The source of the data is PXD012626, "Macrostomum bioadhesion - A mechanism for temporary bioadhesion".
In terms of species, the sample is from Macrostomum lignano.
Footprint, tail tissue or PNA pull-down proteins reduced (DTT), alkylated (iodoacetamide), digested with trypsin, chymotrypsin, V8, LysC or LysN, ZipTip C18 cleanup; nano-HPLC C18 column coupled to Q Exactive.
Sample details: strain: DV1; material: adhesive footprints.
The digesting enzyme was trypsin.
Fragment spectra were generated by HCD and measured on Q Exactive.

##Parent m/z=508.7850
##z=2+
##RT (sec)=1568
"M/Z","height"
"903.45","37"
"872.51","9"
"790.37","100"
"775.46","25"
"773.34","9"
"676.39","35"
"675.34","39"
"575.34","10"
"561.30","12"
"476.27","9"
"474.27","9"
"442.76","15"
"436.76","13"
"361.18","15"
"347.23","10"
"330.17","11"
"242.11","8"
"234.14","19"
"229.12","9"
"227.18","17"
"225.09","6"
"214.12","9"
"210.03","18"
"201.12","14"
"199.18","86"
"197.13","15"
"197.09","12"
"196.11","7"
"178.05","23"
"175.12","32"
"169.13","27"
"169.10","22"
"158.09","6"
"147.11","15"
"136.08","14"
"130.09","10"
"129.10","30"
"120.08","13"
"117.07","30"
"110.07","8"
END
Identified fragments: 147.11 [y1]; 234.14 [y2]; 347.23 [y3]; 476.27 [y4]; 575.34 [y5]; 676.39 [y6]; 775.46 [y7]; 872.51 [y8]; 436.76 [y8++]; 242.11 [b2]; 129.10 [y1-H2O]; 130.09 [y1-NH3]; 117.07 [a1]; 214.12 [a2]; 330.17 [int TVE]
Assignment: (+57.02)-SPVTVEISK
ID confidence: 85%
Alternative assignments: something unlisted (15%)
Mods: carbamidomethylation on the N-terminus
Monoisotopic mass: 1015.5550 Da
Precursor mass error: +0.5 ppm
Explained intensity: 30%
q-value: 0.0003
Observed mass: 1015.555 Da